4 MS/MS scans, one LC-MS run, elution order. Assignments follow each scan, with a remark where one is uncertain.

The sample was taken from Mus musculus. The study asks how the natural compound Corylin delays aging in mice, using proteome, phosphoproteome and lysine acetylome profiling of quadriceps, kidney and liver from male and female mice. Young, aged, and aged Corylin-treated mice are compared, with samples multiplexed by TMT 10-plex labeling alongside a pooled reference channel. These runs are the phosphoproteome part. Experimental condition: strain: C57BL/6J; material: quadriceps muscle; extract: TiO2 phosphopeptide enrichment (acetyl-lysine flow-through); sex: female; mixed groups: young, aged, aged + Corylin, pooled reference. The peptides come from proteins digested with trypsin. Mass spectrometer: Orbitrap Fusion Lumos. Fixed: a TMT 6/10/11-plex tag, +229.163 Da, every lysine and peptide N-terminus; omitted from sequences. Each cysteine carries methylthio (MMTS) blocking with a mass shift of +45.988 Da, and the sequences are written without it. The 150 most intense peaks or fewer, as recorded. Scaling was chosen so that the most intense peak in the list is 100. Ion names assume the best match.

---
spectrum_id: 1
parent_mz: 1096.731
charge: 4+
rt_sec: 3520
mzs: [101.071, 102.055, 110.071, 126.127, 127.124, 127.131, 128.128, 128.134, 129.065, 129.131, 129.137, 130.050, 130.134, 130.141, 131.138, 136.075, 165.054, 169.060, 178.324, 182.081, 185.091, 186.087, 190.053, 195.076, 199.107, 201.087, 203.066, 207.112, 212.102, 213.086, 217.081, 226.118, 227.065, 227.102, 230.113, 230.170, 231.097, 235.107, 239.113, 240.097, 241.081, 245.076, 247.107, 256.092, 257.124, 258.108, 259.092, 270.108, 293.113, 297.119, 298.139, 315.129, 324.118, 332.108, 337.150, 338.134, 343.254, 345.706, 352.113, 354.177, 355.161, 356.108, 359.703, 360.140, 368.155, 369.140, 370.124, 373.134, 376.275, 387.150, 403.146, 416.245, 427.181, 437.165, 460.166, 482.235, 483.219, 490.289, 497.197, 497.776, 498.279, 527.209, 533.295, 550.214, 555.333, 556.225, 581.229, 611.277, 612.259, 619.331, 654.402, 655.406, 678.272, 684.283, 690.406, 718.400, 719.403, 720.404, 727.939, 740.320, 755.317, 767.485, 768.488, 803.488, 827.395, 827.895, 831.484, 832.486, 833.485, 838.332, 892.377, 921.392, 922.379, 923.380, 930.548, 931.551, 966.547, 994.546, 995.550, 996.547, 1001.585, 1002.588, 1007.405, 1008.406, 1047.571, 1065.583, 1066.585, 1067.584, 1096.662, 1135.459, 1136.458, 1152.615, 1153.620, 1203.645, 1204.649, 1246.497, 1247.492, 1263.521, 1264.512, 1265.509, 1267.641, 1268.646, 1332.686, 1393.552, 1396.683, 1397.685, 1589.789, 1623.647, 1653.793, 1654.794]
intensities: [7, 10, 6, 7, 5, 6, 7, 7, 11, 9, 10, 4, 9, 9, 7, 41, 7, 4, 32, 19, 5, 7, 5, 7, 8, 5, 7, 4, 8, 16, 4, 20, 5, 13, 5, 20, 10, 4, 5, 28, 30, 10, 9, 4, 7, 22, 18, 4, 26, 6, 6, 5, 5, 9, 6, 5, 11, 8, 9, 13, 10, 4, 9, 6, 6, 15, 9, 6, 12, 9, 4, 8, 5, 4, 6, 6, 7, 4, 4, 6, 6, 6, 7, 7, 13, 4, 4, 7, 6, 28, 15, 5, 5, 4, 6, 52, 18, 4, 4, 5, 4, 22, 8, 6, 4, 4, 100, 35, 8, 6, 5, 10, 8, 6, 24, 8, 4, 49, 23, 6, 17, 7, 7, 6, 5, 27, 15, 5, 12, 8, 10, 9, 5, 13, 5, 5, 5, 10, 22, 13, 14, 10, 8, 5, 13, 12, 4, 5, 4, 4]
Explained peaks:
y1: 182.081
y7: 921.392
b1: 343.254
b2: 490.289
b3: 619.331
b4: 718.400
b5: 831.484
b6: 994.546
b7: 1065.583
b8: 1152.615
b9: 1267.641
b10: 1396.683
b12: 1653.793
y2-H2O: 293.113
y4-H2O: 550.214
y5-H2O: 678.272
y21-NH3 2+: 1263.521
b3-CH4SO: 555.333
b4-CH4SO: 654.402
b5-CH4SO: 767.485
b6-CH4SO: 930.548
b7-CH4SO: 1001.585
b7-H2O: 1047.571
b9-CH4SO: 1203.645
b10-CH4SO: 1332.686
b12-CH4SO: 1589.789
a4: 690.406
a5: 803.488
a6: 966.547
int. QEG-H2O: 297.119
int. PEA: 298.139
int. QEG: 315.129
int. SDE: 332.108
int. QQP: 354.177
int. TEE: 360.140
int. EQE-H2O: 369.140
int. DEQ: 373.134
int. EQE: 387.150
int. ASDE: 403.146
int. EPEA: 427.181
int. YASD: 437.165
int. SDEQ: 460.166
int. QQPQ: 482.235
int. PEAEE: 556.225
int. PQQQE: 611.277
int. PEAEEQ: 684.283
int. PQQQEE: 740.320
imm Q: 101.071
imm E: 102.055
imm H: 110.071
imm Y: 136.075
cleaved tag: 230.170
reporter: 126.127
reporter: 127.124
reporter: 127.131
reporter: 128.128
reporter: 128.134
reporter: 129.131
reporter: 129.137
reporter: 130.134
reporter: 130.141
reporter: 131.138
b4-CH4SO isotope: 655.406
b4 isotope: 719.403
b4 2nd isotope: 720.404
b5-CH4SO isotope: 768.488
b5 isotope: 832.486
b5 2nd isotope: 833.485
b6-CH4SO isotope: 931.551
b6 isotope: 995.550
b6 2nd isotope: 996.547
b7-CH4SO isotope: 1002.588
b7 isotope: 1066.585
b7 2nd isotope: 1067.584
b8 isotope: 1153.620
b9-CH4SO isotope: 1204.649
b9 isotope: 1268.646
b10 isotope: 1397.685
b12 isotope: 1654.794
Best match: LM(ox)EVLYASDEQEGQTEEPEAEEQAHDQQPQQQEEY isolated at M+3
P(correct): 0.65
Other contenders: LM(ox)EVLYASDEQEGQTEEPEAEEQ(deam)AHDQQPQQQEEY isolated at M+2 (confidence 0.05)

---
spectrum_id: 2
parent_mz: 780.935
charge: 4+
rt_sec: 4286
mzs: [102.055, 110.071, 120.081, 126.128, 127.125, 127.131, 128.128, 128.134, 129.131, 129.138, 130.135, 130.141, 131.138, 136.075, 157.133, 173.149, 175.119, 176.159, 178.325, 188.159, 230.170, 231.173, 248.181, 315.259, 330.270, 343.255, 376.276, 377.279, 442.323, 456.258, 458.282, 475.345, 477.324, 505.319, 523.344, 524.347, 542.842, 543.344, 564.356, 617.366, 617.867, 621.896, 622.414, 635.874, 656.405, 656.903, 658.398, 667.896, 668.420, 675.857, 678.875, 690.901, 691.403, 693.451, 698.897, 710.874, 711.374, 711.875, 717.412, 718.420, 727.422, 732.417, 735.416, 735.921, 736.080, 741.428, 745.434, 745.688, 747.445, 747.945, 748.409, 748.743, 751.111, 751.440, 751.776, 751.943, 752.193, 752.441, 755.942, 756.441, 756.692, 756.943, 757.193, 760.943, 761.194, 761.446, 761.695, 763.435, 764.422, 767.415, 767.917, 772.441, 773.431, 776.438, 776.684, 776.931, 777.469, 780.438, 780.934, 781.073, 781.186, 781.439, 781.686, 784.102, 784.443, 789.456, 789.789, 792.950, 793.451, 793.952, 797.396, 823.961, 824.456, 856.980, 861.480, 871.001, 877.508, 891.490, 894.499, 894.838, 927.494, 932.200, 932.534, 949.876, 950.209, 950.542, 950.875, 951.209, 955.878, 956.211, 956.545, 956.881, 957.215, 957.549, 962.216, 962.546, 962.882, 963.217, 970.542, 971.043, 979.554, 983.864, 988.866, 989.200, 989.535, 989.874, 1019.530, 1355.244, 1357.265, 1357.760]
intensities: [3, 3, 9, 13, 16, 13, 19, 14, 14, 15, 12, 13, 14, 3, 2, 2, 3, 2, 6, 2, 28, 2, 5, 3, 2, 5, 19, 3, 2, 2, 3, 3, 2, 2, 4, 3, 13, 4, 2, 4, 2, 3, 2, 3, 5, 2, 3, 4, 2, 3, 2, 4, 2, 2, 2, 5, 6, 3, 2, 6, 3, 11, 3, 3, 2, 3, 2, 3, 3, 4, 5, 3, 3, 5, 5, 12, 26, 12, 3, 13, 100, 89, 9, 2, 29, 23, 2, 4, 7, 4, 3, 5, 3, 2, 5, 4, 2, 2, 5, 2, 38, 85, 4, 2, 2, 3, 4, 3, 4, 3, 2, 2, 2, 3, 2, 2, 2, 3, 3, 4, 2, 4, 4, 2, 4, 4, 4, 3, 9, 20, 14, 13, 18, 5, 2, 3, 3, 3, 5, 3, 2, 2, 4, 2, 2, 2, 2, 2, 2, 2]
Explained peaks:
y1: 376.276
y2: 477.324
y3: 564.356
y4: 727.422
y5 2+: 542.842
y7 2+: 635.874
y9 2+: 735.416
b1: 343.255
b2: 442.323
y8-H2O 2+: 690.901
y12-NH3 2+: 891.490
b8-H3PO4 2+: 656.405
b10-H3PO4 2+: 777.469
a1: 315.259
precursor-H3PO4 4+: 756.441
precursor-H2O 4+: 776.438
precursor-NH3 4+: 776.684
imm E: 102.055
imm Y: 136.075
cleaved tag: 230.170
reporter: 126.128
reporter: 127.125
reporter: 127.131
reporter: 128.128
reporter: 128.134
reporter: 129.131
reporter: 129.138
reporter: 130.135
reporter: 130.141
reporter: 131.138
cleaved tag isotope: 231.173
y1 isotope: 377.279
y5 2+ isotope: 543.344
b8-H3PO4 2+ isotope: 656.903
y8-H2O 2+ isotope: 691.403
y9 2+ isotope: 735.921
precursor-NH3 4+ isotope: 776.931
Best match: IVT(ph)NN(deam)LKSLEAQADKYSTK
P(correct): 0.40
Other contenders: IVT(ph)N(deam)NLKSLEAQADKYSTK (confidence 0.35); IVT(ph)NNLKSLEAQ(deam)ADKYSTK (confidence 0.10)
Organism: Mus musculus

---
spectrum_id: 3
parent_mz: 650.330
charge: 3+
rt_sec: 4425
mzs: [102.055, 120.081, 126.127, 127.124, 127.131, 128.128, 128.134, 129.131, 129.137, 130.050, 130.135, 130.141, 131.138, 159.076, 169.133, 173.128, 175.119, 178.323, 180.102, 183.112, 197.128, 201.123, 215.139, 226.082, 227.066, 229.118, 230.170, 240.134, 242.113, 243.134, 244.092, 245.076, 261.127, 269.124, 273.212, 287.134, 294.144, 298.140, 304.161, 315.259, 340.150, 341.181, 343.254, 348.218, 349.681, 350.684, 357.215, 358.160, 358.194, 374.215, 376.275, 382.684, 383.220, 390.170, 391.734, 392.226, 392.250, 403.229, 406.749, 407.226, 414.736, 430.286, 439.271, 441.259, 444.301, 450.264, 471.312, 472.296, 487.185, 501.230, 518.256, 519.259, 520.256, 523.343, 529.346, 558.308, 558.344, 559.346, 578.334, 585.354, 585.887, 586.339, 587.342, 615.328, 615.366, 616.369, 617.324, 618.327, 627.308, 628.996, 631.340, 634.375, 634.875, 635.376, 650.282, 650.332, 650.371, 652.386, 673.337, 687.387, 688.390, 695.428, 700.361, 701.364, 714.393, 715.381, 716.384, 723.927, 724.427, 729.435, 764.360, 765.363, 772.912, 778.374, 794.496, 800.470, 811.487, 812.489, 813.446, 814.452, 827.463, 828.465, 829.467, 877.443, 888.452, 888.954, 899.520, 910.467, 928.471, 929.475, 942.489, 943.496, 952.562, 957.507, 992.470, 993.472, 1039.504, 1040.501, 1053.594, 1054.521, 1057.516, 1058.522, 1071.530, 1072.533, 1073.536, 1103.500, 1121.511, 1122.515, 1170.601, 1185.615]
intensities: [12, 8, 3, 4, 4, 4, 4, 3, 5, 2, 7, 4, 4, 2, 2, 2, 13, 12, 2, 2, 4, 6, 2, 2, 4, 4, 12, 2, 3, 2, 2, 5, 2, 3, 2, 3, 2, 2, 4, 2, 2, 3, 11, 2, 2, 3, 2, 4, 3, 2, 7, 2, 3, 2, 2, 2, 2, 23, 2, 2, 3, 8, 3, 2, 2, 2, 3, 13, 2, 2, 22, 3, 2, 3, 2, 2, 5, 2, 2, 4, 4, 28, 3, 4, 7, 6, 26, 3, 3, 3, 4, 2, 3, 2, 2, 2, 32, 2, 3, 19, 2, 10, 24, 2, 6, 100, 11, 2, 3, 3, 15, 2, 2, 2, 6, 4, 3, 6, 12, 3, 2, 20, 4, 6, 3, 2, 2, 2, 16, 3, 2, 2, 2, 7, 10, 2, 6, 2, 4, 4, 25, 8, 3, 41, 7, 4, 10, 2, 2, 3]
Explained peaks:
y1: 175.119
y2: 304.161
y3: 403.229
y4: 518.256
y5: 617.324
y6: 764.360
y6 2+: 382.684
y7: 877.443
y8: 992.470
y9: 1121.511
b1: 343.254
b2: 472.296
b3: 586.339
b4: 715.381
b5: 828.465
b6: 957.507
b7: 1072.533
b8: 1185.615
y2-NH3: 287.134
y4-NH3: 501.230
y6-CH4SO: 700.361
y6-CH4SO 2+: 350.684
y7-CH4SO: 813.446
y8-CH4SO: 928.471
y9-CH4SO: 1057.516
y9-H2O: 1103.500
y10-CH4SO: 1170.601
b7-H2O: 1054.521
a1: 315.259
a2: 444.301
a3: 558.344
a4: 687.387
a5: 800.470
precursor-CH4SO 3+: 628.996
precursor 3+: 650.332
int. DL-CO: 201.123
int. EI-CO: 215.139
int. ED-H2O: 227.066
int. DL: 229.118
int. EI: 243.134
int. Q(deam)N: 244.092
int. ED: 245.076
int. LM(ox): 261.127
int. IED-H2O: 340.150
int. IED: 358.160
imm E: 102.055
cleaved tag: 230.170
reporter: 126.127
reporter: 127.124
reporter: 127.131
reporter: 128.128
reporter: 128.134
reporter: 129.131
reporter: 129.137
reporter: 130.135
reporter: 130.141
reporter: 131.138
y4 isotope: 519.259
a3 isotope: 559.346
b3 isotope: 587.342
y5 isotope: 618.327
a4 isotope: 688.390
y6-CH4SO isotope: 701.364
b4 isotope: 716.384
y6 isotope: 765.363
y7-CH4SO isotope: 814.452
b5 isotope: 829.467
y8-CH4SO isotope: 929.475
y8 isotope: 993.472
y9-CH4SO isotope: 1058.522
b7 isotope: 1073.536
y9 isotope: 1122.515
Best match: LQ(deam)NEIEDLM(ox)VDVER
P(correct): 0.75
Other contenders: LQN(deam)EIEDLM(ox)VDVER (confidence 0.25)

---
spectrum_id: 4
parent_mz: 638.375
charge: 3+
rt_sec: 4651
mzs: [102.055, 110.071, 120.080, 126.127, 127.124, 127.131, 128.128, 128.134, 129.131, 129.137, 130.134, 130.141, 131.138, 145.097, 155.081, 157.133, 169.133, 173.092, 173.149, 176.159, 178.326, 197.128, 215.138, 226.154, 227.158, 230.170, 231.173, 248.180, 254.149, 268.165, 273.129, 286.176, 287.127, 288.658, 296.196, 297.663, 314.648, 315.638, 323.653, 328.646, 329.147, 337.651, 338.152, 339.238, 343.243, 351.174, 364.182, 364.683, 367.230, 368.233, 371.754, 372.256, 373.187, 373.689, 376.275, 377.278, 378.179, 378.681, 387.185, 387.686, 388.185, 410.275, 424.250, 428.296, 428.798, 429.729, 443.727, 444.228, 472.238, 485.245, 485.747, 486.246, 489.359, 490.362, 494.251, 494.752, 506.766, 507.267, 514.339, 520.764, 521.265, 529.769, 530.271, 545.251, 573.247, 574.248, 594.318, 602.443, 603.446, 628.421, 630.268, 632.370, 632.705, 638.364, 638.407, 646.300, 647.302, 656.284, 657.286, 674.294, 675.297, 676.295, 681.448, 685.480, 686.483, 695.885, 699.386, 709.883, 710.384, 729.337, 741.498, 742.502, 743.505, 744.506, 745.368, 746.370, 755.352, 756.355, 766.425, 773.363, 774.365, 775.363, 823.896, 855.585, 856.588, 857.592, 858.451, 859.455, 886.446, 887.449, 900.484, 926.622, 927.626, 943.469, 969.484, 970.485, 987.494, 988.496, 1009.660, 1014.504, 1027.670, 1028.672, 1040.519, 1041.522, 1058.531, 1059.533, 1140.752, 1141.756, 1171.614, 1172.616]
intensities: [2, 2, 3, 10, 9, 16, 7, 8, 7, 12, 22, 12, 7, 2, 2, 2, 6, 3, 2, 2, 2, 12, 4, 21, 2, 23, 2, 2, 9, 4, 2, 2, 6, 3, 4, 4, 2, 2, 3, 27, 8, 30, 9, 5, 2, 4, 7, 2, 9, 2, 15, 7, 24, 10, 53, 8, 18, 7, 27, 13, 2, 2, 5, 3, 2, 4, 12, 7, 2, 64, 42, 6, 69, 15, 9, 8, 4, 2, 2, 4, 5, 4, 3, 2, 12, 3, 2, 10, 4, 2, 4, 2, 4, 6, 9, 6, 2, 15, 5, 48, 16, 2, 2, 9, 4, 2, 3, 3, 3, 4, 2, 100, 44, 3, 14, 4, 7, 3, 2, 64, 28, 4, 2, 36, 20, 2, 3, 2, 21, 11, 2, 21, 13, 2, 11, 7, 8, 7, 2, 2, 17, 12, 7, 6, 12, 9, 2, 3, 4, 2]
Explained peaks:
y1: 376.275
y2: 489.359
y3: 602.443
y4: 685.480
y4 2+: 343.243
y5: 742.502
y5 2+: 371.754
y6: 855.585
y6 2+: 428.296
y7: 926.622
y8: 1027.670
y8 2+: 514.339
y9: 1140.752
b1: 367.230
b2: 424.250
b3: 573.247
b3 2+: 287.127
b4: 674.294
b4 2+: 337.651
b5: 773.363
b5 2+: 387.185
b6: 886.446
b6 2+: 443.727
b7: 987.494
b7 2+: 494.251
b8: 1058.531
b8 2+: 529.769
b9: 1171.614
y8-H2O: 1009.660
b4-H2O: 656.284
b4-H2O 2+: 328.646
b5-H2O: 755.352
b5-H2O 2+: 378.179
b7-H2O: 969.484
b7-H2O 2+: 485.245
b8-H2O: 1040.519
b8-H2O 2+: 520.764
a1: 339.238
a3: 545.251
a4: 646.300
a5: 745.368
a6: 858.451
precursor-H2O 3+: 632.370
precursor-NH3 3+: 632.705
int. TA-CO: 145.097
int. TA-H2O: 155.081
int. T(-h2o)I-CO: 169.133
int. TA: 173.092
int. T(-h2o)I: 197.128
int. LT: 215.138
int. LGT(-h2o): 254.149
int. LTA-H2O: 268.165
int. LTA: 286.176
imm H: 110.071
cleaved tag: 230.170
reporter: 126.127
reporter: 127.124
reporter: 127.131
reporter: 128.128
reporter: 128.134
reporter: 129.131
reporter: 129.137
reporter: 130.134
reporter: 130.141
reporter: 131.138
cleaved tag isotope: 231.173
b4-H2O 2+ isotope: 329.147
b4 2+ isotope: 338.152
b1 isotope: 368.233
y5 2+ isotope: 372.256
y1 isotope: 377.278
b5-H2O 2+ isotope: 378.681
b5 2+ isotope: 387.686
b5 2+ 2nd isotope: 388.185
y6 2+ isotope: 428.798
b6 2+ isotope: 444.228
b7-H2O 2+ isotope: 485.747
b7-H2O 2+ 2nd isotope: 486.246
y2 isotope: 490.362
b7 2+ isotope: 494.752
b8 2+ isotope: 530.271
b3 isotope: 574.248
y3 isotope: 603.446
a4 isotope: 647.302
b4-H2O isotope: 657.286
b4 isotope: 675.297
b4 2nd isotope: 676.295
y4 isotope: 686.483
y5 isotope: 743.505
y5 2nd isotope: 744.506
a5 isotope: 746.370
b5-H2O isotope: 756.355
b5 isotope: 774.365
b5 2nd isotope: 775.363
y6 isotope: 856.588
y6 2nd isotope: 857.592
a6 isotope: 859.455
b6 isotope: 887.449
y7 isotope: 927.626
b7-H2O isotope: 970.485
b7 isotope: 988.496
y8 isotope: 1028.672
b8-H2O isotope: 1041.522
b8 isotope: 1059.533
y9 isotope: 1141.756
b9 isotope: 1172.616
Best match: HGCTVLTALGT(-h2o)ILK
P(correct): 0.90
Modified residues: dehydration on T11
Monoisotopic mass: 1912.1044 Da
Organism: Mus musculus
Order not fixed by the main ion series: none